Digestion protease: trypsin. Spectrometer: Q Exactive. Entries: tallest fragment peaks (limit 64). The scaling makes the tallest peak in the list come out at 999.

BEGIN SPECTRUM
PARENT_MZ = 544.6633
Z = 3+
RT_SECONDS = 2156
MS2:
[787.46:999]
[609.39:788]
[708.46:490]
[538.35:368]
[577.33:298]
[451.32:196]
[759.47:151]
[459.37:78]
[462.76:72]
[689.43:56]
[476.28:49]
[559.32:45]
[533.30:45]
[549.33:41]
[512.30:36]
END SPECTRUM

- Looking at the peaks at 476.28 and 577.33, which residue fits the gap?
  They sit 101.05 apart, and that matches threonine (T) (residue mass 101.05).

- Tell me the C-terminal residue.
  Lysine [K].

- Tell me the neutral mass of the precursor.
  The neutral mass is 1630.968 Da, from (m/z − 1.00728) × 3.

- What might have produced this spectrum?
  (tmtpro)-GNTPLHVASK(tmtpro), probability 99%

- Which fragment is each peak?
    451.32 y1
  538.35 y2
  609.39 y3
  708.46 y4
  476.28 b2
  577.33 b3
  787.46 b5
  462.76 b6^2
  512.30 b7^2
  559.32 b3-H2O
  549.33 a3
  759.47 a5

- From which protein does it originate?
  ARF GTPase-activating protein GIT2 (GIT2, Q14161), residues 167 to 176.

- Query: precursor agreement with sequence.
  Since the calculated m/z is 544.6623, the error works out to +1.8 ppm.

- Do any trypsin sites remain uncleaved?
  Missed sites: 0.